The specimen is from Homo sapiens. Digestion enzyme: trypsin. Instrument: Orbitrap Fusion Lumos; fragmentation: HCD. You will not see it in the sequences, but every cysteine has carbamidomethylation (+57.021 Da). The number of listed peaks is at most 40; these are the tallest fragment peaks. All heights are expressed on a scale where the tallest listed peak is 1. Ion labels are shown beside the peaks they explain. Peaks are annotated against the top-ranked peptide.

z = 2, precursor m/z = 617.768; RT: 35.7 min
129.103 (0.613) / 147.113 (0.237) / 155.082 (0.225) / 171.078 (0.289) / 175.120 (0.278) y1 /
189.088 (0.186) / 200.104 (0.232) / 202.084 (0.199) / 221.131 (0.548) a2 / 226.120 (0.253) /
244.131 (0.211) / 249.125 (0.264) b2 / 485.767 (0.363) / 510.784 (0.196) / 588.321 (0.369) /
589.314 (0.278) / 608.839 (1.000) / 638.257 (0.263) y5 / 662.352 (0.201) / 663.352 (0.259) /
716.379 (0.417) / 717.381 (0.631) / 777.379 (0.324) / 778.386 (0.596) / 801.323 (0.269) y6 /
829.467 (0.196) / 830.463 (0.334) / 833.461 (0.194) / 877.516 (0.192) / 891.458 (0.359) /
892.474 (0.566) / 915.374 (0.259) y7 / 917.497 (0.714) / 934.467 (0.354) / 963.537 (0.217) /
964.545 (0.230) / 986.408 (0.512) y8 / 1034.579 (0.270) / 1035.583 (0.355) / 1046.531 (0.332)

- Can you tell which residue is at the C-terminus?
  Residue: arginine (R).

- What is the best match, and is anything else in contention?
  1) TFANYSTCDR - 99%

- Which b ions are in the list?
  b2.

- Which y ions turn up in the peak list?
  y1, y5, y6, y7 and y8.